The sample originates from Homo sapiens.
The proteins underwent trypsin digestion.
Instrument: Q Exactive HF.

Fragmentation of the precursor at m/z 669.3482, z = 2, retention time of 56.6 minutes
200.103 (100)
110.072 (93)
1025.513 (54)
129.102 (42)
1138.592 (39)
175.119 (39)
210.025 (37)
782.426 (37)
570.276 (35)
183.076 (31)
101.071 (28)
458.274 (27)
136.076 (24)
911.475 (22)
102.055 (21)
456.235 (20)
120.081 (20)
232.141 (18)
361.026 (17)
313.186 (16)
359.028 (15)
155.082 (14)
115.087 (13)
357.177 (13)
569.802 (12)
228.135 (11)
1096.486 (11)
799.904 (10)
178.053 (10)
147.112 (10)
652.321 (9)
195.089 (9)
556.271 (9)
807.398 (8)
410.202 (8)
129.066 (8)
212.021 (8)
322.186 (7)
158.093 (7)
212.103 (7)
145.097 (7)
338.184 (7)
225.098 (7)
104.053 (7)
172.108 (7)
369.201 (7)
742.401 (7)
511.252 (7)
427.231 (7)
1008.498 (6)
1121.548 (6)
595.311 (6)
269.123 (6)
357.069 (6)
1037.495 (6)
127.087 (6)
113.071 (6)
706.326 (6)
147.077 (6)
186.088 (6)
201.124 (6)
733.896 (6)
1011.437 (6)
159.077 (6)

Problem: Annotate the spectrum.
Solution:
| m/z | ion |
|---|---|
| 175.119 | y1 +R |
| 232.141 | y2 +G |
| 369.201 | y3 +H |
| 456.235 | y4 +S |
| 570.276 | y5 +N |
| 782.426 | y7 +LV |
| 911.475 | y8 +E |
| 1025.513 | y9 +N |
| 1138.592 | y10 +L |
| 569.802 | y10++ |
| 200.103 | b2 +AQ |
| 313.186 | b3 +L |
| 427.231 | b4 +N |
| 556.271 | b5 +E |
| 158.093 | y1-NH3 |
| 1008.498 | y9-NH3 |
| 183.076 | b2-NH3 |
| 410.202 | b4-NH3 |
| 172.108 | a2 |
| 195.089 | internal HG |
| 225.098 | internal SH |
| 228.135 | internal LN |
| 357.177 | internal LNE |
| 101.071 | Q immonium |
| 102.055 | E immonium |
| 110.072 | H immonium |

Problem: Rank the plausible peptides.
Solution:
1. AQLNELVNSHGR, probability 0.99